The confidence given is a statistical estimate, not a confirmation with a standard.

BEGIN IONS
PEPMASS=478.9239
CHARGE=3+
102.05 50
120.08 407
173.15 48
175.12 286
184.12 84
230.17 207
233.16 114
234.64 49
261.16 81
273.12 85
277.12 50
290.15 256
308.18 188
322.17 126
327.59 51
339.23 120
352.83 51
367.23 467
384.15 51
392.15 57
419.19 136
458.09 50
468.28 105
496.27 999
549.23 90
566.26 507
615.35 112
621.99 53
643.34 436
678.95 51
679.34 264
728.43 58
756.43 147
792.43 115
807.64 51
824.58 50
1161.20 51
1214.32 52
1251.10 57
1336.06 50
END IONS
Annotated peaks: 175.12: y(1); 290.15: y(2); 419.19: y(3); 566.26: y(4); 679.34: y(5); 792.43: y(6); 367.23: b(1); 184.12: b(1)++; 496.27: b(2); 643.34: b(3); 322.17: b(3)++; 756.43: b(4); 273.12: y(2)-NH3; 549.23: y(4)-NH3; 339.23: a(1); 468.28: a(2); 615.35: a(3); 728.43: a(4); 233.16: FL-CO internal; 261.16: FL internal; 277.12: EF internal; 392.15: FED internal; 102.05: imm(E); 120.08: imm(F); 230.17: tag ion
Call: (+229.16)-HEFLIFEDR
Confidence: firm, 99%
Next best: none close
Calculated monoisotopic mass: 1433.7506 Da
Precursor mass error: -0.5 ppm
Matched intensity: 86%
Bond coverage: 8 of 8
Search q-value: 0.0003
From protein: Uridine 5'-monophosphate synthase (UMPS, A0A8C0Z612)
Precursor neutral mass: 1433.750 Da
Residues whose order the peaks leave open: none

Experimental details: Taxon: Canis lupus familiaris. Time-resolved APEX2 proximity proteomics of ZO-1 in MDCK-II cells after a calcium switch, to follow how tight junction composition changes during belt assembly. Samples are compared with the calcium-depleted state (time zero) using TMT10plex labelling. Recorded for this sample: strain: MDCK-II. Cleavage enzyme: trypsin. Instrument for these spectra: Orbitrap Fusion Lumos.